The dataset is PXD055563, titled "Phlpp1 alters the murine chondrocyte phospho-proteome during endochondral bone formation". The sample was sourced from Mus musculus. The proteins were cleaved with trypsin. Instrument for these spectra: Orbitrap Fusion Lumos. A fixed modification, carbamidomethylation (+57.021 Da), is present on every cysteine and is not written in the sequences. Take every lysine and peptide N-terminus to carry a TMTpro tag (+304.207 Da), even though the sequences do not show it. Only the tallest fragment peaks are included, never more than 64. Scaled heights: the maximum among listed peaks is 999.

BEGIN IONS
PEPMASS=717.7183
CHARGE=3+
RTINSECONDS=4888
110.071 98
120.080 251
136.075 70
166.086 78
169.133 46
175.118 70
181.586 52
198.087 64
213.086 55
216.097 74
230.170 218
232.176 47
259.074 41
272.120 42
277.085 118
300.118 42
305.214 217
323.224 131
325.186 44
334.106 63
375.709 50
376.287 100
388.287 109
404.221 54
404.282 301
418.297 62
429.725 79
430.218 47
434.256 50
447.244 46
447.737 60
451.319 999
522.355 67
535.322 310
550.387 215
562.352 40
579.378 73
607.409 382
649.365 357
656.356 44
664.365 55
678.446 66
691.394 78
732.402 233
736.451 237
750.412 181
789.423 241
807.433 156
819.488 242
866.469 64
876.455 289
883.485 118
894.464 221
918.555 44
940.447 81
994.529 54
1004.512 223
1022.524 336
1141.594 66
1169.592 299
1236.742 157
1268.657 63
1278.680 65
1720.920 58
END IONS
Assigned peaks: 120.080 [imm(F)], 198.087 [int NT-H2O], 216.097 [int NT], 259.074 [int M(+15.99)E-H2O], 277.085 [int M(+15.99)E], 305.214 [intact tag], 334.106 [int M(+15.99)EG], 376.287 [a1], 404.282 [b1], 451.319 [y1], 535.322 [b2], 550.387 [y2], 607.409 [y3], 649.365 [b3], 732.402 [b4-H2O], 736.451 [y4], 750.412 [b4], 789.423 [b5-H2O], 807.433 [b5], 819.488 [y5-CH4SO], 866.469 [a6], 876.455 [b6-H2O], 883.485 [y5], 894.464 [b6], 918.555 [y6-CH4SO], 994.529 [a7], 1004.512 [b7-H2O], 1022.524 [b7], 1141.594 [a8], 1169.592 [b8], 1268.657 [b9]
Rank 1: VMNTGSQFVM(+15.99)EGVK
Estimated confidence: confident
Other possibilities: none close
Elemental formula: C81[13C]14H157N19[15N]4O28S2
Calculated monoisotopic mass: 2150.1361 Da
Precursor error: -1.4 ppm
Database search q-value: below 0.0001
Protein: Sec1 family domain-containing protein 1 (Scfd1, Q8BRF7)
Location: 520-533
Order not shown by the fragments: none